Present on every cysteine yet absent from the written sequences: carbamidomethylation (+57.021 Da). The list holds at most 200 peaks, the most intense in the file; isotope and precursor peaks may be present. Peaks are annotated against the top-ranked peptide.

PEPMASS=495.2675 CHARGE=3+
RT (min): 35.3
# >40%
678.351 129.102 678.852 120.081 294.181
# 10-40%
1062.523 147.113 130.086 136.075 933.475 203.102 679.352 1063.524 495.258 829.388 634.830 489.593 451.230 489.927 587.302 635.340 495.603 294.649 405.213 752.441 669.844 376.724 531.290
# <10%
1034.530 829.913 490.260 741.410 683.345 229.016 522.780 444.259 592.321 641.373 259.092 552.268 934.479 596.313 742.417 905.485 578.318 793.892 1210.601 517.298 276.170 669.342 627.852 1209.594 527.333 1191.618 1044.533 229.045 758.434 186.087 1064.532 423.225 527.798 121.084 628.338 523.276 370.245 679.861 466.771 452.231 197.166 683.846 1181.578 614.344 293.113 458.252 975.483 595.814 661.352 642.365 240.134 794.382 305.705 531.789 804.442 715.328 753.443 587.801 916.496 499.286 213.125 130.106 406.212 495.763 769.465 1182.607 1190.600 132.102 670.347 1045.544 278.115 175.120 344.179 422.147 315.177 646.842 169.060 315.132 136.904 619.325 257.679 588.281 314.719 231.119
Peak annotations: 147.11 y(1) | 294.18 y(2) | 423.23 y(3) | 552.27 y(4) | 715.33 y(5) | 829.39 y(6) | 634.83 y(10) 2+ | 678.35 y(11) 2+ | 769.47 b(7) | 466.77 b(8) 2+ | 531.29 b(9) 2+ | 1190.60 b(10) | 595.81 b(10) 2+ | 669.34 b(11) 2+ | 129.10 y(1)-H2O | 130.09 y(1)-NH3 | 276.17 y(2)-H2O | 405.21 y(3)-H2O | 669.84 y(11)-NH3 2+ | 752.44 b(7)-NH3 | 376.72 b(7)-NH3 2+ | 458.25 b(8)-NH3 2+ | 1044.53 b(9)-NH3 | 522.78 b(9)-NH3 2+ | 587.30 b(10)-NH3 2+ | 489.59 precursor-NH3 3+ | 259.09 EE internal | 278.12 NY internal | 293.11 YE internal | 315.18 SAR internal | 120.08 immonium F | 136.08 immonium Y | 121.08 immonium F isotope | 130.11 y(1)-H2O isotope | 489.93 precursor-NH3 3+ isotope | 490.26 precursor-NH3 3+ 2nd isotope | 531.79 b(9) 2+ isotope | 587.80 b(10)-NH3 2+ isotope | 670.35 y(11)-NH3 2+ isotope | 678.85 y(11) 2+ isotope | 679.35 y(11) 2+ 2nd isotope | 753.44 b(7)-NH3 isotope | 1045.54 b(9)-NH3 isotope
ID: KSARVINYEEFK
Conf.: 99%
Formula: C67H106N18O20
Calculated monoisotopic mass: 1482.7831 Da
Precursor error: -1.6 ppm
Share of listed intensity explained: 60%
Cleavages seen: 8 of 11
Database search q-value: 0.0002
Protein match: Tubulin polymerization-promoting protein family member 3 (TPPP3, Q9BW30)
Residues: 65-76
Taxon: Homo sapiens
Order taken from the database: A3-I6

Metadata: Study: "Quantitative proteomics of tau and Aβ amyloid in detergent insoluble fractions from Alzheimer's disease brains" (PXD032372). The sample was prepared from Homo sapiens. The sample: material: frontal cortex; clinical group: Alzheimer's disease. Protein digestion was performed with Lys-N. These are HCD spectra acquired on Orbitrap Eclipse.